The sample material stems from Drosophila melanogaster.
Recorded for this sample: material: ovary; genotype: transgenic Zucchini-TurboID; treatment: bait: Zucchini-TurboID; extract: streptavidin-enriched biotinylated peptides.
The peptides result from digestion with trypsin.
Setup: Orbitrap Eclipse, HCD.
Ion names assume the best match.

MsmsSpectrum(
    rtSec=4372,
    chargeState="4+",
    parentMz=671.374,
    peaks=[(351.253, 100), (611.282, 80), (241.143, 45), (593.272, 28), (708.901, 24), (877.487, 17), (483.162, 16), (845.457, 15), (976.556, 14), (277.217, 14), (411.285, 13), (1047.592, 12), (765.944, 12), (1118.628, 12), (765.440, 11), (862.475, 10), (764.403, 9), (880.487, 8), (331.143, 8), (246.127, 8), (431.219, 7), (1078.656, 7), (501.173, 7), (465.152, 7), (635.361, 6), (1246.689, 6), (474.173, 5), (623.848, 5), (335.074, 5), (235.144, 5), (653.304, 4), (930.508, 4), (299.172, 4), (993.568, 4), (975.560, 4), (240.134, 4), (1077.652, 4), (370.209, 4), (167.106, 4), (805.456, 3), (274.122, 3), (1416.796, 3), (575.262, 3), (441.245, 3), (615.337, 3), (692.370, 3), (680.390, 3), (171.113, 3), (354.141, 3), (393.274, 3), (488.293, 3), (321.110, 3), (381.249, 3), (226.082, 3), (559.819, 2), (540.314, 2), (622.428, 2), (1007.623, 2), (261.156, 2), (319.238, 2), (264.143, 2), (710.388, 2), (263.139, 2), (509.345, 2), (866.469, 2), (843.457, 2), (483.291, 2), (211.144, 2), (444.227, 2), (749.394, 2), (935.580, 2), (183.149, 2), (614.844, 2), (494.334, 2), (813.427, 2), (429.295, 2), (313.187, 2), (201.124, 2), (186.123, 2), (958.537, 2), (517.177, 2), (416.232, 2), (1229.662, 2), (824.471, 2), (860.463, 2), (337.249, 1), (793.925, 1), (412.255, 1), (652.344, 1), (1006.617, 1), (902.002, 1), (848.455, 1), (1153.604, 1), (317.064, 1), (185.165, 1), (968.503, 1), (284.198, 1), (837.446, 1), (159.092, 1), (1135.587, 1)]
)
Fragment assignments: 261.16 [y2] | 488.29 [y4] | 635.36 [y5] | 764.40 [y6] | 877.49 [y7] | 976.56 [y8] | 1047.59 [y9] | 1118.63 [y10] | 559.82 [y10++] | 1246.69 [y11] | 623.85 [y11++] | 416.23 [y11+++] | 680.39 [y12++] | 1416.80 [y13] | 708.90 [y13++] | 765.44 [y14++] | 845.46 [y15++] | 902.00 [y16++] | 930.51 [y17++] | 710.39 [b6] | 880.49 [b8] | 993.57 [b9] | 1153.60 [b10] | 860.46 [y7-NH3] | 958.54 [y8-H2O] | 1229.66 [y11-NH3] | 614.84 [y11-H2O++] | 615.34 [y11-NH3++] | 226.08 [b2-H2O] | 354.14 [b3-H2O] | 692.37 [b6-H2O] | 805.46 [b7-H2O] | 862.48 [b8-H2O] | 975.56 [b9-H2O] | 1135.59 [b10-H2O] | 284.20 [LLG internal] | 299.17 [GLQ internal] | 313.19 [LQA internal] | 331.14 [GIC(cam) internal] | 370.21 [GLQA internal] | 381.25 [PLLG internal] | 412.26 [LGLQ internal] | 444.23 [LGIC(cam) internal] | 494.33 [PLLGI internal] | 765.94 [y14++ 13C]
Sequences that fit:
#1 ENQKPLLGIC(cam)LGLQAAVIEFARNK (confidence 99%)
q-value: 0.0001
Protein's organism: Drosophila melanogaster
Measured neutral mass: 2681.467 Da